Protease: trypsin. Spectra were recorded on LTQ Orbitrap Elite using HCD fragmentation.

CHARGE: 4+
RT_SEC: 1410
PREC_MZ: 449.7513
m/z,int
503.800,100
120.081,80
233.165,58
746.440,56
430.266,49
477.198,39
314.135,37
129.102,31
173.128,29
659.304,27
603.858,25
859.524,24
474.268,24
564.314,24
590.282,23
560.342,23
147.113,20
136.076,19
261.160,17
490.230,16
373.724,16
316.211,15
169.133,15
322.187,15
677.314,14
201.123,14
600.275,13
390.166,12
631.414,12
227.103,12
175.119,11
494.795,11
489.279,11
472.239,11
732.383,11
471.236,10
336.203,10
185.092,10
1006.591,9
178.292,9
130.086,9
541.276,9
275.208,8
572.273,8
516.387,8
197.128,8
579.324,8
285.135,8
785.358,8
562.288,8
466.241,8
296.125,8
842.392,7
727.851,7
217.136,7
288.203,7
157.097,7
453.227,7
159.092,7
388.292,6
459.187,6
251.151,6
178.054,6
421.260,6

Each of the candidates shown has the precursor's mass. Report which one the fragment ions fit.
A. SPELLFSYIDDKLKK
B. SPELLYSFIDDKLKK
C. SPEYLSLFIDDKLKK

Answer C: SPEYLSLFIDDKLKK. Matched b and y ions stand at 12 for A, 15 for B and 20 for C.

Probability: 98%
Peak annotations: 503.800 (y8²⁺); 120.081 (imm. F); 233.165 (int LF-CO); 746.440 (y6); 430.266 (y7²⁺); 477.198 (b4); 314.135 (b3); 129.102 (y1-H2O); 173.128 (int LS-CO); 659.304 (b6-H2O); 603.858 (y10²⁺); 859.524 (y7); 590.282 (b5); 560.342 (y9²⁺); 147.113 (y1); 136.076 (imm. Y); 261.160 (int LF); 373.724 (y6²⁺); 316.211 (y5²⁺); 677.314 (b6); 201.123 (int LS); 390.166 (int PEY); 631.414 (y5); 227.103 (int PE); 494.795 (y8-H2O²⁺); 472.239 (int IDDK); 336.203 (y8³⁺); 185.092 (b2); 1006.591 (y8); 130.086 (y1-NH3); 275.208 (y2); 572.273 (b5-H2O); 516.387 (y4); 562.288 (a5); 296.125 (b3-H2O); 157.097 (a2); 388.292 (y3); 459.187 (b4-H2O); 421.260 (y7-H2O²⁺)